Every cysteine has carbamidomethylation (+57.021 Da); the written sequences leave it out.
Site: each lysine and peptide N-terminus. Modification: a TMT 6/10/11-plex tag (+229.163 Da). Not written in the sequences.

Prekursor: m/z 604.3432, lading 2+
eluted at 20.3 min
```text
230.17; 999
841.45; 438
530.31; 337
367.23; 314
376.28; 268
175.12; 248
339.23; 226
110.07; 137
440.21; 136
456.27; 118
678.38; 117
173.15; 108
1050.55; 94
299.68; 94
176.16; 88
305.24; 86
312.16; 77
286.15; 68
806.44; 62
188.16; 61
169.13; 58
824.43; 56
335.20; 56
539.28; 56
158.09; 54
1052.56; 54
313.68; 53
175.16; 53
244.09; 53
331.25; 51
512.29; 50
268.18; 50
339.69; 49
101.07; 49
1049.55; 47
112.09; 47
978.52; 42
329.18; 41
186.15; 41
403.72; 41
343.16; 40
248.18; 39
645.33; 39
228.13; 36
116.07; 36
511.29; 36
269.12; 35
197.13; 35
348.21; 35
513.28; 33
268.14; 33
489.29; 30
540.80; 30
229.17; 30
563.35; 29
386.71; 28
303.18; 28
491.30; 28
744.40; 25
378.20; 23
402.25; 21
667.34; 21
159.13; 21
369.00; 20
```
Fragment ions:
175.12  y1
303.18  y2
402.25  y3
530.31  y4
645.33  y5
744.40  y6
841.45  y7
367.23  b1
563.35  b3
678.38  b4
339.69  b4++
806.44  b5
403.72  b5++
158.09  y1-NH3
286.15  y2-NH3
512.29  y4-H2O
513.28  y4-NH3
824.43  y7-NH3
339.23  a1
312.16  int PVD
343.16  int VDQ
440.21  int PVDQ
539.28  int PVDQV
667.34  int PVDQVQ
101.07  imm Q
110.07  imm H
112.09  imm R-NH3
230.17  tag ion
Possible identities:
1) HPVDQVQR [very high, 99%]
Modified residues: only the fixed ones
Formula: C49[13C]4H87N16[15N]O15
Precursor mass error: +3.8 ppm
Intensity explained: 65%
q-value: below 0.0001
Neutral mass: 1206.672 Da
Order taken from the database: none

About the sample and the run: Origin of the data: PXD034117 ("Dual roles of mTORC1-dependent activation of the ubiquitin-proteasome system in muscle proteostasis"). This sample is of Mus musculus origin. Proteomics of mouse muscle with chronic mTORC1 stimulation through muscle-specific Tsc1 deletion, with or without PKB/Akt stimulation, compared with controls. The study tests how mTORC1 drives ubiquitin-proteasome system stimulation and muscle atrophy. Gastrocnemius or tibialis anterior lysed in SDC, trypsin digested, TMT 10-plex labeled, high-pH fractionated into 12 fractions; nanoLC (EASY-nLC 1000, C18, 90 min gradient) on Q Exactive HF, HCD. Experimental condition: material: skeletal muscle. Enzymatic digestion was performed using trypsin. These spectra were measured on Q Exactive HF.